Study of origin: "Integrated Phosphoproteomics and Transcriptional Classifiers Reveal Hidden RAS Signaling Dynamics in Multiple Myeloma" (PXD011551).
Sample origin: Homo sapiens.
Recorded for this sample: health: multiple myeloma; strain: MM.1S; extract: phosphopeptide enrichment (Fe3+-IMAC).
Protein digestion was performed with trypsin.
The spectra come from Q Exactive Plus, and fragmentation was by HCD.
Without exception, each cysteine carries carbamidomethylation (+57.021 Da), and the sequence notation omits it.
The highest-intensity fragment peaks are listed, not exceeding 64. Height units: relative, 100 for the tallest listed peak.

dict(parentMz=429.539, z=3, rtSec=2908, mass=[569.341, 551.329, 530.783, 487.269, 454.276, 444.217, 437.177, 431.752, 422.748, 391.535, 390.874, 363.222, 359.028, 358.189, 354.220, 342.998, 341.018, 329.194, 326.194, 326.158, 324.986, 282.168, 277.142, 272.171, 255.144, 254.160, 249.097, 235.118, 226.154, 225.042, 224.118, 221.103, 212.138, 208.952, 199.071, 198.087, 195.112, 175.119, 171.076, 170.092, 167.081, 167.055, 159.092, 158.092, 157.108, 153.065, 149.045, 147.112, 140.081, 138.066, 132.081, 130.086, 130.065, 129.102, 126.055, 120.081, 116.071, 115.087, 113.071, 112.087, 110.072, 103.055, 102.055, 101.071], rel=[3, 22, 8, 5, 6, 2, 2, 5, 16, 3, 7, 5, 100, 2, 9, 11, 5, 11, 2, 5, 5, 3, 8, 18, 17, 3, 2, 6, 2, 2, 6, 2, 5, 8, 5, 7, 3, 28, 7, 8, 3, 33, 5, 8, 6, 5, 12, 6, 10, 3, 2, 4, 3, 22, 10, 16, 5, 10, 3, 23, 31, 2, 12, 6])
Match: QSEHRPS(ph)LPR
Estimated probability: 0.95
PTMs: phosphorylation on S7 | Chemical formula: C50H84N19O19P | Calculated monoisotopic mass: 1285.5928 Da | Backbone bonds with an ion: 2 of 9 | Protein: Inositol 1,4,5-triphosphate receptor associated 2 (IRAG2, Q12912) | Residues: 412-421 | Precursor neutral mass: 1285.595 Da | Order not fixed by the main ion series: Q1-L8
Labelled peaks: 101.071 a1, 102.055 Imm-E, 110.072 Imm-H, 112.087 Imm-R-NH3, 157.108 y1-H2O, 158.092 y1-NH3, 175.119 y1, 198.087 b2-H2O, 199.071 b2-NH3, 254.160 y2-H2O, 255.144 y2-NH3, 272.171 y2, 354.220 y6-H3PO4++, 422.748 y7-H3PO4++, 454.276 y4-H3PO4, 487.269 y8-H3PO4++, 530.783 y9-H3PO4++, 551.329 y5-H3PO4